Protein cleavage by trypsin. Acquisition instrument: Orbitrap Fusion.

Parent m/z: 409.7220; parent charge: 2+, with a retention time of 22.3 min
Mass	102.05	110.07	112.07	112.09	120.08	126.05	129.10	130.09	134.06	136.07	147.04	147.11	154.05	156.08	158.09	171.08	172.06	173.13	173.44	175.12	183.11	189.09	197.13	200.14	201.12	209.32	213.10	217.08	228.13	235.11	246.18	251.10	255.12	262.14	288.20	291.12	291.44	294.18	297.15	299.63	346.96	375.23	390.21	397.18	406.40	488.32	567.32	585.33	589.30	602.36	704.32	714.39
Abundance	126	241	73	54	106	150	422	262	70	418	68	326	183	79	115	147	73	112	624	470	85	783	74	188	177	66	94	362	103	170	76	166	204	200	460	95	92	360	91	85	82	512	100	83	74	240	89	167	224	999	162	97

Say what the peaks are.
175.12: y1 +R; 288.20: y2 +L; 375.23: y3 +S; 488.32: y4 +L; 602.36: y5 +N; 217.08: b2 +SE; 158.09: y1-NH3; 585.33: y5-NH3; 189.09: a2; 102.05: Imm-E; 112.09: Imm-R-NH3

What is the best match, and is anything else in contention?
#1 SENLSLR, 95%

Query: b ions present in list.
b2.

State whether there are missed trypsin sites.
Zero missed sites.

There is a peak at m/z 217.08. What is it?
That's b2 at m/z 217.08, in other words the first 2 residues (SE), charge 1+.

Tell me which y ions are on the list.
y1, y2, y3, y4 and y5.